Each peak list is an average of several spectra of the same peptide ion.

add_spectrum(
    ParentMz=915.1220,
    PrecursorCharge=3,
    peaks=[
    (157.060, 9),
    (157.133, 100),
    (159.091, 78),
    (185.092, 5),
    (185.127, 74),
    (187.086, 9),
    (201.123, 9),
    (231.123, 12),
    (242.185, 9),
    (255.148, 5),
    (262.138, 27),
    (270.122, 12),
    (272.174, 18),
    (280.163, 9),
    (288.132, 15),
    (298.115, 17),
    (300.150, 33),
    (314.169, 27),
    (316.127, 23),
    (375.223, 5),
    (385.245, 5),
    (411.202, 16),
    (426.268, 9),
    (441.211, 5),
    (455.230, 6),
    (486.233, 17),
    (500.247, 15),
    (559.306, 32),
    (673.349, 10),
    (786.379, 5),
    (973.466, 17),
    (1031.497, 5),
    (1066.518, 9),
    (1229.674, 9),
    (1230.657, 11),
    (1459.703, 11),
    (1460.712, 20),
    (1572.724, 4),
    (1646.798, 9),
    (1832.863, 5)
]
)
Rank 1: ALEWLADIWWDDKKHYNPSLKD
Confidence: 90%
Theoretical neutral mass: 2742.3442 Da
Intensity explained: 74%
Cleavages seen: 9 of 21
Interpreted peaks:
- a2, 157.13
- imm. W, 159.09
- b2, 185.13
- int. LAD, 300.15
- y5, 559.31
- b3, 314.17
- y2, 262.14
- int. EW, 316.13
- int. EW-H2O, 298.12
- y8, 973.47
- int. WLAD, 486.23
- int. EW-CO, 288.13
- b4, 500.25
- y12, 1459.70
- y6, 673.35
- int. PSLK, 426.27
- int. LK, 242.19
- int. SL, 201.12
- int. PS, 185.09
- y3, 375.22

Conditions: The fragments were produced by HCD.